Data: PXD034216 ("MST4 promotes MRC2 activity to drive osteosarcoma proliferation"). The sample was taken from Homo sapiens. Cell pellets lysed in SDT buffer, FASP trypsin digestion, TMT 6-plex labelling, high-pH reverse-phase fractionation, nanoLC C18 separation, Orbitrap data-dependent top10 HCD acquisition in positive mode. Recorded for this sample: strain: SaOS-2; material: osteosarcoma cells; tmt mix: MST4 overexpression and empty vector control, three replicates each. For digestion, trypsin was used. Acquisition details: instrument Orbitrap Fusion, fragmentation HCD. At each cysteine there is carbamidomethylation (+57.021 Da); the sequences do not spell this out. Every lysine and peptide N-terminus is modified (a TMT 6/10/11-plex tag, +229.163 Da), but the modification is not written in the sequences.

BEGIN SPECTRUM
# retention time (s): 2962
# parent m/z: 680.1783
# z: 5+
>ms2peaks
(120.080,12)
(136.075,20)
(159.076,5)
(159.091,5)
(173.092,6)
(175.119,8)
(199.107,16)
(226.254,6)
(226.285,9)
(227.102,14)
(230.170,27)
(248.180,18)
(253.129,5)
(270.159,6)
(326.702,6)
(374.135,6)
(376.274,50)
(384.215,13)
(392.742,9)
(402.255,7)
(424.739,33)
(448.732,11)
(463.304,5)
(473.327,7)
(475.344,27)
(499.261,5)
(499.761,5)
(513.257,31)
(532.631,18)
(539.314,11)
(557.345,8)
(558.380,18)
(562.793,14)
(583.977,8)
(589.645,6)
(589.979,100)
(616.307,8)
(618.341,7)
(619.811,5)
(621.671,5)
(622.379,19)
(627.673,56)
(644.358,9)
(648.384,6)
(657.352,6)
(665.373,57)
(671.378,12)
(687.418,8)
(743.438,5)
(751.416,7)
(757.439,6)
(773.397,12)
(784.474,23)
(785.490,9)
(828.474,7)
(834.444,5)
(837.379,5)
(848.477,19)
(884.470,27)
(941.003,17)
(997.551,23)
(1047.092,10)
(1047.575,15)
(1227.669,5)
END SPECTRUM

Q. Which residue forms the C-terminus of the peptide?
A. Lysine, symbol K.

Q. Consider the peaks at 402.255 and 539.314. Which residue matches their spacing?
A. The observed gap, 137.059, agrees with the residue mass of histidine (H), 137.059.

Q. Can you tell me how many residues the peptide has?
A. Residues: 25.

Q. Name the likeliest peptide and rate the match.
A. TAHLDEEVNKGDILVVATGQPEM[Oxidation]VK
Reliability: confident, 99%

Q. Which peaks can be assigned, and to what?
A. 376.274 is y1, 475.344 is y2, 622.379 is y3, 751.416 is y4, 848.477 is y5, 424.739 is y5^2+, 402.255 is b2, 539.314 is b3, 270.159 is b3^2+, 326.702 is b4^2+, 384.215 is b5^2+, 448.732 is b6^2+, 513.257 is b7^2+, 562.793 is b8^2+, 619.811 is b9^2+, 532.631 is b10^3+, 884.470 is b12^2+, 589.979 is b12^3+, 941.003 is b13^2+, 627.673 is b13^3+, 997.551 is b14^2+, 665.373 is b14^3+, 1047.092 is b15^2+, 558.380 is y3-CH4SO, 687.418 is y4-CH4SO, 784.474 is y5-CH4SO, 392.742 is y5-CH4SO^2+, 159.076 is int TG, 173.092 is int AT, 199.107 is int PE-CO, 227.102 is int PE, 374.135 is int PEM[Oxidation], 644.358 is int NKGD, 230.170 is intact tag

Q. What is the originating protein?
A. C-1-tetrahydrofolate synthase, cytoplasmic (MTHFD1, P11586), residues 199 to 223.

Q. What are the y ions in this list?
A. y1, y2, y3, y4 and y5.

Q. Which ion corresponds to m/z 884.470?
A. The peak at m/z 884.470 is b12^2+: the first 12 residues (TAHLDEEVNKGD), charge 2+.